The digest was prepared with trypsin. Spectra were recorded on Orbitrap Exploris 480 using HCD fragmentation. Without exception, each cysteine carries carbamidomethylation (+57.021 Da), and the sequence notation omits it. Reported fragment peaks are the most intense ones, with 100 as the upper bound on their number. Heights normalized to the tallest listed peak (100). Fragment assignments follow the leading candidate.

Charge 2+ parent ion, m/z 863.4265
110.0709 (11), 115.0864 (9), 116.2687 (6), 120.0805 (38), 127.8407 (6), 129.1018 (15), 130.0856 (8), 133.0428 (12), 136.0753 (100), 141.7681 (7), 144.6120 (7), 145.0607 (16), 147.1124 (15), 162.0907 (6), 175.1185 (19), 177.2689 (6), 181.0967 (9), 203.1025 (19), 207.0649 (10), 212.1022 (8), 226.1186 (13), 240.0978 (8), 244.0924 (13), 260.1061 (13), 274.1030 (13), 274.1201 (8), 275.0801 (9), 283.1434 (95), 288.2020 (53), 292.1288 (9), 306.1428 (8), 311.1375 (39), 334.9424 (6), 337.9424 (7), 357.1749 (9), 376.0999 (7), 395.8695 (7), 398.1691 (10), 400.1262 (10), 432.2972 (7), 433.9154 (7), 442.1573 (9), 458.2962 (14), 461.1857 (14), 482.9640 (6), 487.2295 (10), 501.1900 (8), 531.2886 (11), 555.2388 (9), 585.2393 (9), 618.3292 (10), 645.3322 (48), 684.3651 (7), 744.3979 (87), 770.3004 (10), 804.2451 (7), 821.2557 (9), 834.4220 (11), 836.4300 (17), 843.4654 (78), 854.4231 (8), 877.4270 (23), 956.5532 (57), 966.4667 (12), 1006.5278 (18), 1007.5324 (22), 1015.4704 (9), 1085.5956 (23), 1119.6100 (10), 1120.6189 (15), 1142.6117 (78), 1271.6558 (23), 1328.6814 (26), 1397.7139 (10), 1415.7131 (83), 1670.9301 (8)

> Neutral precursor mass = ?
Take the m/z, subtract 1.00728, multiply what remains by 2, and you get 1724.838 Da.

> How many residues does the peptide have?
Residue count: 15.

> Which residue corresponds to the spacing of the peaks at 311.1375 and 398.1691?
They sit 87.0316 apart, and that matches serine (S) (residue mass 87.0320).

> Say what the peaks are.
175.1185 (y(1) +R) | 288.2020 (y(2) +I) | 531.2886 (y(4) +QD) | 645.3322 (y(5) +N) | 744.3979 (y(6) +V) | 843.4654 (y(7) +V) | 956.5532 (y(8) +L) | 1085.5956 (y(9) +E) | 1142.6117 (y(10) +G) | 1271.6558 (y(11) +E) | 1328.6814 (y(12) +G) | 1415.7131 (y(13) +S) | 311.1375 (b(2) +YF) | 398.1691 (b(3) +S) | 770.3004 (b(7)) | 1397.7139 (y(13)-18) | 283.1434 (a(2)) | 854.4231 (prec-18^2) | 145.0607 (internal SG) | 244.0924 (internal QD) | 274.1030 (internal SGE) | 274.1201 (internal FSG-18) | 292.1288 (internal FSG) | 357.1749 (internal QDI) | 120.0805 (imm(F)) | 136.0753 (imm(Y))

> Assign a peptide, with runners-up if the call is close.
YFSGEGELVVNQDIR (confidence 0.99)